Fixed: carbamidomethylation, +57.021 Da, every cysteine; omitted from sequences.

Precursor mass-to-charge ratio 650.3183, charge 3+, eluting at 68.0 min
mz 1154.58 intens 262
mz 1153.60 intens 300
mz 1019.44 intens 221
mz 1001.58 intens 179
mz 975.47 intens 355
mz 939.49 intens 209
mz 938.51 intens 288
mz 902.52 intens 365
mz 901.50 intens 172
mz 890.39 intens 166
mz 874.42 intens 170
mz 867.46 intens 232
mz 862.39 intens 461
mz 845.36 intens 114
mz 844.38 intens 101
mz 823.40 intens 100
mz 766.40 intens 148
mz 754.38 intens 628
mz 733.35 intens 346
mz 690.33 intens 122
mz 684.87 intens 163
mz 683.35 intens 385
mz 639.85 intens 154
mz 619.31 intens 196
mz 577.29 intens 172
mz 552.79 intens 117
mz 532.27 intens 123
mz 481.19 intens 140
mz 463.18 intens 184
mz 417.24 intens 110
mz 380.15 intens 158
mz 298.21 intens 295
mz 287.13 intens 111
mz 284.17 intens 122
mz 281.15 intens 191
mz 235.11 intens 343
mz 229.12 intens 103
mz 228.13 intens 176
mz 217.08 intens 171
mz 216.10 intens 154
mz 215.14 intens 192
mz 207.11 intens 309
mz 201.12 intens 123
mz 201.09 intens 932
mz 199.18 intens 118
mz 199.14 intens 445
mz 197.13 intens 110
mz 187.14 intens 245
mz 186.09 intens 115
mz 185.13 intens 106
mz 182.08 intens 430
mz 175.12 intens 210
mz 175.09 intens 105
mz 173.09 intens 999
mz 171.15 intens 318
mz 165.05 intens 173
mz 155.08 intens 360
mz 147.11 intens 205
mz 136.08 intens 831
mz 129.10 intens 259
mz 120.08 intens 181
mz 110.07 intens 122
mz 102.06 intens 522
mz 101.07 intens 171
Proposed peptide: AYVNNLNGQIENSDLER
Chance of being right: 99%
PTMs: none
Molecular formula: C81H129N25O31
Calculated mass: 1947.9286 Da
Precursor error: +2.3 ppm
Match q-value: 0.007
Order not shown by the fragments: A1-Y2, V3-Q9, L15-E16
Assignments: 136.08 = immonium Y; 102.06 = immonium E; 862.39 = y(7)+; 975.47 = y(8)+; 733.35 = y(6)+; 235.11 = b(2)+; 207.11 = a(2)+; 175.12 = y(1)+; 619.31 = y(5)+; 101.07 = immonium Q; 532.27 = y(4)+; 845.36 = y(7)-NH3+; 287.13 = y(2)-NH3+; 417.24 = y(3)+; 844.38 = y(7)-H2O+

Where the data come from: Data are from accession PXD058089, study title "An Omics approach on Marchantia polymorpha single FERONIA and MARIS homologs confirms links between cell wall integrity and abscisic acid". Sample organism: Marchantia polymorpha. Conditions of this sample: run type: fraction series; material: thallus with rhizoids; pooled conditions: Tak-1, Tak-2, Mpfer-1, Mpmri-1; extract: strong cation exchange fractionation; fraction: SCX fraction 6. Enzyme: trypsin. These are HCD spectra acquired on Q Exactive Plus.